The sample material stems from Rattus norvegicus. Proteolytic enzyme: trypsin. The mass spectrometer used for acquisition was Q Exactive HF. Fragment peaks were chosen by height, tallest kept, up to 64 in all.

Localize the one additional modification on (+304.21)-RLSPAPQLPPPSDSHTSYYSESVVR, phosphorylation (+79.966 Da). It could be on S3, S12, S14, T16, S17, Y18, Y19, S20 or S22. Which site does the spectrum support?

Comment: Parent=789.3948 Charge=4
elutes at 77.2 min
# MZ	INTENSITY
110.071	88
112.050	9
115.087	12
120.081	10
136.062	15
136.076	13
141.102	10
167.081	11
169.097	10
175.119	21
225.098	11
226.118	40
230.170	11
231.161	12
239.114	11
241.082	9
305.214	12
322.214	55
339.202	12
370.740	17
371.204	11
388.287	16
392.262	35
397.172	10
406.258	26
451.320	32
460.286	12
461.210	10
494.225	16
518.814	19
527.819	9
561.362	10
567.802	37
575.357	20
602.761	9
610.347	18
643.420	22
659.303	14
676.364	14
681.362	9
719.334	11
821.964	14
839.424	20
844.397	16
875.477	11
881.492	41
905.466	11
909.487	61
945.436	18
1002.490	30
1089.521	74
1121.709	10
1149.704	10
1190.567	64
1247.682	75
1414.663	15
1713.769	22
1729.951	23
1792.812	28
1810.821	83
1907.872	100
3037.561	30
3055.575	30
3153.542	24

Site = S3; peptide = (+304.21)-RLS(+79.97)PAPQLPPPSDSHTSYYSESVVR. S3 accounts for b8 at 1247.682, y16 at 1810.821 and y17 at 1907.872, which S12 cannot do. The ion evidence from b8 at 1247.682, y16 at 1810.821 and y17 at 1907.872 matches a modified S3 and not a modification on S14. b8 at 1247.682, y16 at 1810.821 and y17 at 1907.872: consistent with S3, not with T16.

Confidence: 0.99
Assigned peaks:
- y1, 175.119
- y4, 460.286
- y6, 676.364
- y7, 839.424
- y8, 1002.490
- y9, 1089.521
- y10, 1190.567
- y12, 1414.663
- y15, 1713.769
- y16, 1810.821
- y17, 1907.872
- b1^2, 231.161
- b3^2, 371.204
- b5, 909.487
- b7^2, 567.802
- b8, 1247.682
- y16-18, 1792.812
- y17-18^2, 945.436
- b3-98, 643.420
- b3-98^2, 322.214
- b4-98^2, 370.740
- b5-98^2, 406.258
- b7-98^2, 518.814
- b8-98, 1149.704
- b8-98^2, 575.357
- b13-98^2, 821.964
- b14-98, 1729.951
- b14-18^2, 905.466
- a5, 881.492
- int. PA-28, 141.102
- int. PA, 169.097
- int. SH, 225.098
- int. PQ, 226.118
- int. HT, 239.114
- int. PQL, 339.202
- int. PPSD, 397.172
- int. PPPSD, 494.225
- H immonium, 110.071
- Y immonium, 136.076
- cleaved tag, 305.214